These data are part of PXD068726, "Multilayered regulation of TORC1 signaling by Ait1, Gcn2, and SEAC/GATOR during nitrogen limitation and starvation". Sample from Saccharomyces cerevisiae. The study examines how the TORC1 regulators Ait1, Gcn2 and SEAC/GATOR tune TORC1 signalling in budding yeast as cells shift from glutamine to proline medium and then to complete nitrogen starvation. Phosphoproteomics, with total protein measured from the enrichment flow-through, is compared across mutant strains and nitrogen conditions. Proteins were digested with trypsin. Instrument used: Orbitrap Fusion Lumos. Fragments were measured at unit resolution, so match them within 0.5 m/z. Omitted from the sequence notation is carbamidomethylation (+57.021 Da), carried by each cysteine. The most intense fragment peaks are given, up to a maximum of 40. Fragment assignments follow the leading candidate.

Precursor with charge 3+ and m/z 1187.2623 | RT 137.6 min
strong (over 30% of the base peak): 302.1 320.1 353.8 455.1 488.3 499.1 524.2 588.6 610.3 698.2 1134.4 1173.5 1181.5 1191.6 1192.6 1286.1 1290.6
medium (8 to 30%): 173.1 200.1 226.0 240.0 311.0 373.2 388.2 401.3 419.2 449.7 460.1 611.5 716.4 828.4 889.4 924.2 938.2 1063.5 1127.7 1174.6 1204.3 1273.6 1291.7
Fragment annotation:
- y4, 488.3
- y10, 1063.5
- y11 +A, 1134.4
- y12 +G, 1191.6
- y13 +V, 1290.6
- b2 +TA, 173.1
- b5 +SSL, 460.1
- b7 +QQ, 716.4
- y13-NH3, 1273.6
- p-H2O+++, 1181.5
- y13 M+1, 1291.7
Candidate: TASSLQQPQQQQPIS(ph)PPLFLVGAGTSENSNLNK - highly likely
PTMs: phosphorylation on S15
Formula: C150H244N43O55P
Share of listed intensity explained: 27%
From protein: Uncharacterized protein YPL229W (YPL229W, Q99395)
Precursor neutral mass: 3558.765 Da
Order not shown by the fragments: T1-A2, S3-L5, P8-L20, G24-S29, N30-K33